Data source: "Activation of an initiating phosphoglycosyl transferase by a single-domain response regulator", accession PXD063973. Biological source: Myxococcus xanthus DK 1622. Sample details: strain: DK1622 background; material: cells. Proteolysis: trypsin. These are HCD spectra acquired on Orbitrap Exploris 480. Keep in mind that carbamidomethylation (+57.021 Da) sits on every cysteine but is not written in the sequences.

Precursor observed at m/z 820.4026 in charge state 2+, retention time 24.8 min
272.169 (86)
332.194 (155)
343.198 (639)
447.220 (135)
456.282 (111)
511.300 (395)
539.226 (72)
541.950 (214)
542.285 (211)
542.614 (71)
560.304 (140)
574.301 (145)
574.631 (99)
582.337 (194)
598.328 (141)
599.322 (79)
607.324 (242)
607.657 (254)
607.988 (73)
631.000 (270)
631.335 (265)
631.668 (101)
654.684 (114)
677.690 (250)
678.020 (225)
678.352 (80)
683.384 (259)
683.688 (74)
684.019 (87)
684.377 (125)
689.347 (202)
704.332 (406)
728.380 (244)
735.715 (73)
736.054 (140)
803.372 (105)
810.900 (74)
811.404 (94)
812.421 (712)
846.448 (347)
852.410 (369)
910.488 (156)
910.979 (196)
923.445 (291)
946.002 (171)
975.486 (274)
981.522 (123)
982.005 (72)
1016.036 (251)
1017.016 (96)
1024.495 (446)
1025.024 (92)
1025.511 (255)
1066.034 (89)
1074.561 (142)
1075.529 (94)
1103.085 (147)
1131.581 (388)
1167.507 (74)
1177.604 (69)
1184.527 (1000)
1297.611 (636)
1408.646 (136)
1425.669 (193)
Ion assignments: 332.194 = y3, 447.220 = y4, 560.304 = y5, 689.347 = y6, 852.410 = y7, 923.445 = y8, 1024.495 = y9, 1184.527 = y10, 1297.611 = y11, 1425.669 = y12, 343.198 = b3, 456.282 = b4, 1167.507 = y10-NH3, 1408.646 = y12-NH3, 704.332 = y12-H2O 2+, 811.404 = parent-H2O 2+
Likeliest peptide: TLQICTAYELDGQK, probability 99%
Calculated mass: 1638.7923 Da; Cleavages seen: 10 of 13; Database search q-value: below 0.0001; Taxon: Myxococcus xanthus; Measured neutral mass: 1638.791 Da
Probable second peptide in the scan: RGQGPETTIVHHAAPAPVAASVGVEYTAPAAPR/4 at m/z 820.43, with 511.300 = y5, 582.337 = y6, 683.384 = y7, 846.448 = y8, 975.486 = y9, 1074.561 = y10, 1131.581 = y11